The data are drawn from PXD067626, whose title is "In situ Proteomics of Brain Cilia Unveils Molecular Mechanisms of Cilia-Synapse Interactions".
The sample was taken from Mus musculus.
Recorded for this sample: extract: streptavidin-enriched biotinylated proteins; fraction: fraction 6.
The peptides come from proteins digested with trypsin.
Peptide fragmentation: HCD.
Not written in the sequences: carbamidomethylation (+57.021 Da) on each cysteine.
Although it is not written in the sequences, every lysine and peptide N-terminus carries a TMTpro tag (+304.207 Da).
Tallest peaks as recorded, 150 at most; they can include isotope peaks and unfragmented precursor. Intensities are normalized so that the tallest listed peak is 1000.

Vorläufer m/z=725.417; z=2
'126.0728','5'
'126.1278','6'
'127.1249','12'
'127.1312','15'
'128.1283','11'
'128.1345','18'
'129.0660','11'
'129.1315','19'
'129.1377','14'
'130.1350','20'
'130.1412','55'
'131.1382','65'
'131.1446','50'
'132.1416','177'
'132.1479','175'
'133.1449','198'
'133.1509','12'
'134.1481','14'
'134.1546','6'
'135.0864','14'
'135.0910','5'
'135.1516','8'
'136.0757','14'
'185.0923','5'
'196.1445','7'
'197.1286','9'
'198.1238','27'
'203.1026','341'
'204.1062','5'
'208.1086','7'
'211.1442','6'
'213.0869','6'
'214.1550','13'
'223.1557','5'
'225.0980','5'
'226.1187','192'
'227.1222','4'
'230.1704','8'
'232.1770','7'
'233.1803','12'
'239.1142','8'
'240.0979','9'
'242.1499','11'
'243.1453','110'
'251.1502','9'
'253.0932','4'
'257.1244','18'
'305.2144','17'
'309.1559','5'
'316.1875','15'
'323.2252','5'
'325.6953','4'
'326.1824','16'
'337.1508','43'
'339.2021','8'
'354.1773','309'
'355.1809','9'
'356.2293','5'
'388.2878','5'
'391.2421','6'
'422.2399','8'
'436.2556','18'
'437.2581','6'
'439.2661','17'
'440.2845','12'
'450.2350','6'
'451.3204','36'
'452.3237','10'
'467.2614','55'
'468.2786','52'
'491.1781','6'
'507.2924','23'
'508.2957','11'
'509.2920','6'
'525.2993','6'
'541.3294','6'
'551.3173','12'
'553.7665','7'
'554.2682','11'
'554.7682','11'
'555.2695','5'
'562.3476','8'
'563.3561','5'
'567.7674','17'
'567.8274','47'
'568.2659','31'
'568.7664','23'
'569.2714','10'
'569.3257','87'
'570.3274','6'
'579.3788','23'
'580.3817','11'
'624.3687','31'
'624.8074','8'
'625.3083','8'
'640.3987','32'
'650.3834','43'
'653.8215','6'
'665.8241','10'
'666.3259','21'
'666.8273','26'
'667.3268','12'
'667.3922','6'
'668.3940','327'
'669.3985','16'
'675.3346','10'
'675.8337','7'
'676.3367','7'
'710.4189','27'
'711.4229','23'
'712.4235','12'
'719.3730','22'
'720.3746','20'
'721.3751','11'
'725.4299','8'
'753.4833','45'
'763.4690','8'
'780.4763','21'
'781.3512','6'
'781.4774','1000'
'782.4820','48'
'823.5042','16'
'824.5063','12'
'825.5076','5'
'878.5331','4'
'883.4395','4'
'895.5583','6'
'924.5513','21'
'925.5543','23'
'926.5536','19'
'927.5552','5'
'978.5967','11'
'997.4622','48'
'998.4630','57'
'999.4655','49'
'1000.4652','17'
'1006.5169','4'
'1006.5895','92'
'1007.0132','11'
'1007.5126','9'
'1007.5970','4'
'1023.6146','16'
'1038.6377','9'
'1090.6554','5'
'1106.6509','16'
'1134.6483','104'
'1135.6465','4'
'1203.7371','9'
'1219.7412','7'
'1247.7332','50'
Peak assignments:
126.13,reporter
127.12,reporter
127.13,reporter
128.13,reporter
128.13,reporter
129.13,reporter
129.14,reporter
130.14,reporter
130.14,reporter
131.14,reporter
131.14,reporter
132.14,reporter
132.15,reporter
133.14,reporter
133.15,reporter
134.15,reporter
134.15,reporter
135.15,reporter
136.08,immonium Y
185.09,y2-H2O
198.12,internal-PQ-CO
203.10,y2
204.11,y2 M+1
211.14,internal-LP
214.16,internal-QI-CO
226.12,internal-PQ
227.12,internal-PQ M+1
242.15,internal-QI
257.12,internal-QQ
305.21,cleaved tag
316.19,y3
339.20,internal-LPQ
354.18,internal-PQQ
355.18,internal-PQQ M+1
440.28,a1
467.26,internal-LPQQ
468.28,b1
541.33,a2
551.32,b2-H2O
569.33,b2
570.33,b2 M+1
640.40,a3
650.38,b3-H2O
668.39,b3
669.40,b3 M+1
753.48,a4
763.47,b4-H2O
781.48,b4
782.48,b4 M+1
878.53,b5
978.60,a6
1006.59,b6
1007.60,b6 M+1
1106.65,a7
1134.65,b7
1135.65,b7 M+1
1219.74,a8
1247.73,b8
Assignment: YTVLPQQIPS
Confidence in the match: almost certain, 99%
Theoretical neutral mass: 1448.8200 Da
Explained intensity: 74%
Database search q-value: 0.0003
Source protein: Gamma-tubulin complex component 2 (Tubgcp2, Q921G8)
Location: 432-441
Species: Mus musculus
Observed mass: 1448.819 Da
Cleavage: one end was not made by the enzyme
Residues the ladder does not order: P9-S10